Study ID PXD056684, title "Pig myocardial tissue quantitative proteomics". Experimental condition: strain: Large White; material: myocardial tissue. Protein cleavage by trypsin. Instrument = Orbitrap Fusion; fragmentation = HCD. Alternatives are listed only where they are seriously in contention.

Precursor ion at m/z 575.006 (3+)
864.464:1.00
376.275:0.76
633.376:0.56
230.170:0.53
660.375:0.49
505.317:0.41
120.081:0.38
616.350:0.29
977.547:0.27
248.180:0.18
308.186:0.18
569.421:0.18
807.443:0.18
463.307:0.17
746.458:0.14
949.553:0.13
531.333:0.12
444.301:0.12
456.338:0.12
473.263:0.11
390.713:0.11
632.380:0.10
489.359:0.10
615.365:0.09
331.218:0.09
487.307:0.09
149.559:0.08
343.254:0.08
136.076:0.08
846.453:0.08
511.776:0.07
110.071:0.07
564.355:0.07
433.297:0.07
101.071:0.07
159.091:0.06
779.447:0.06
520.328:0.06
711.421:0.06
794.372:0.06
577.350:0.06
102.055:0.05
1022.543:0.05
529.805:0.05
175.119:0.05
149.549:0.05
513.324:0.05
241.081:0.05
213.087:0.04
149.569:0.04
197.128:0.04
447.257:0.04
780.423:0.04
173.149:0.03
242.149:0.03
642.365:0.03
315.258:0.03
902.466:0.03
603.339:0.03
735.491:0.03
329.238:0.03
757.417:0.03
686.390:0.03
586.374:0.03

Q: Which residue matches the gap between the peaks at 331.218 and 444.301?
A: Subtraction gives 113.083, which matches the residue mass of leucine or isoleucine (L/I) (113.084).

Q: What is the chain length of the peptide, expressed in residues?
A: 11 amino acid residues.

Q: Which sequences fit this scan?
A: (tmt)-TLSEFGLIQEK(tmt) (confident)

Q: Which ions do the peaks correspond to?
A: 101.071 = imm. Q, 102.055 = imm. E, 120.081 = imm. F, 230.170 = tag ion, 242.149 = internal IQ, 308.186 = y3-H2O^2+, 331.218 = b1, 376.275 = y1, 444.301 = b2, 487.307 = y2-H2O, 505.317 = y2, 513.324 = b3-H2O, 531.333 = b3, 615.365 = y3-H2O, 616.350 = y3-NH3, 632.380 = a4, 633.376 = y3, 642.365 = b4-H2O, 660.375 = b4, 746.458 = y4, 779.447 = a5, 807.443 = b5, 846.453 = b6-H2O, 864.464 = b6, 949.553 = a7, 977.547 = b7

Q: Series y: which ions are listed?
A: y1, y2, y3 and y4.

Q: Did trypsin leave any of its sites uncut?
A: The peptide contains none.

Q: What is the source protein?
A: Complex I assembly factor ACAD9, mitochondrial (ACAD9, A0A8D1U5F4), residues 335 to 345; it is shared, with other genes numbering 3.

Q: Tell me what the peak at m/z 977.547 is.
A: Identity of m/z 977.547: b7 - the first 7 residues (TLSEFGL), charge 1+.